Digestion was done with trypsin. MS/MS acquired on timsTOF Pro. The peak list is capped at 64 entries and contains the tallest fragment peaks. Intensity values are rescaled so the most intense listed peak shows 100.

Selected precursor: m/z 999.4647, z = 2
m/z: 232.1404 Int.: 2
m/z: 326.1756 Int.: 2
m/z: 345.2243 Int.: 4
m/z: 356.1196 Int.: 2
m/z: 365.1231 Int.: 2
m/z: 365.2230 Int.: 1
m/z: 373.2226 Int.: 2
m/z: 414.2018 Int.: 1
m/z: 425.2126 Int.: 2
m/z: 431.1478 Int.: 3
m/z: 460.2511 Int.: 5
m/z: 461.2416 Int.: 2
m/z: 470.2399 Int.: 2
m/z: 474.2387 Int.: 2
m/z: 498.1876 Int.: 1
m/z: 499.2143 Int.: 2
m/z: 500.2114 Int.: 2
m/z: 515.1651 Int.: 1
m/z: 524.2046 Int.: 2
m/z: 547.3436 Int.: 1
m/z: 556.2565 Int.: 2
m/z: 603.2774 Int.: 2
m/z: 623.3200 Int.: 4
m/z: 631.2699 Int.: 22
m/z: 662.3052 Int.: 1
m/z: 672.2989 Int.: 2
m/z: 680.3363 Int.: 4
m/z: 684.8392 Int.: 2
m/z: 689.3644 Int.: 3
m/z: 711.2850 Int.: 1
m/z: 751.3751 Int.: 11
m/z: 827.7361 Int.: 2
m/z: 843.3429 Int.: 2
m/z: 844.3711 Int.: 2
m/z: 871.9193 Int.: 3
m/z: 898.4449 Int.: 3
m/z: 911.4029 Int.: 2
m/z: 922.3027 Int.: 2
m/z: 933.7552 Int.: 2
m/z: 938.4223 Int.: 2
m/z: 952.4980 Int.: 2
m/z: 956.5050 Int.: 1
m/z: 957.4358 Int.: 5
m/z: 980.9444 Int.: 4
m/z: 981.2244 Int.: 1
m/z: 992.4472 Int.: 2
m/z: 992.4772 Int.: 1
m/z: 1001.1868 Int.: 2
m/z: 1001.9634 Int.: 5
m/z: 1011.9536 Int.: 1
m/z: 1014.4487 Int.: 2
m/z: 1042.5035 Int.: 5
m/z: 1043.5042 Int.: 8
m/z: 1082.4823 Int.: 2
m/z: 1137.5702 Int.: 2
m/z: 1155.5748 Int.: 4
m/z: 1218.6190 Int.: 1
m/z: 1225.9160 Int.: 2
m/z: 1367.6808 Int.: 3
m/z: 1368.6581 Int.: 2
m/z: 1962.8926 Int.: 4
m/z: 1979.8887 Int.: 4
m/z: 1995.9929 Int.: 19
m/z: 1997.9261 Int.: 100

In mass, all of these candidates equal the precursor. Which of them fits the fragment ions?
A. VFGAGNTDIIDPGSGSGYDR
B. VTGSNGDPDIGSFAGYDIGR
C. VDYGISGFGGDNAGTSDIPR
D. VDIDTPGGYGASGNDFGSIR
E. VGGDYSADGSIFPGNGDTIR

B, which is VTGSNGDPDIGSFAGYDIGR. How many b and y ions does each candidate match? 0 for A, 11 for B, 0 for C, 0 for D and 0 for E.

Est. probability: 99%
Explained peaks:
ion	m/z
y2	232.1404
y3	345.2243
y4	460.2511
y5	623.3200
y6	680.3363
y7	751.3751
y8	898.4449
y10	1042.5035
y11	1155.5748
b7	631.2699
b9	843.3429
y11-H2O	1137.5702
b6-NH3	499.2143
b8-NH3	711.2850
b10-H2O	938.4223
b12-H2O	1082.4823
a7	603.2774
parent	1997.9261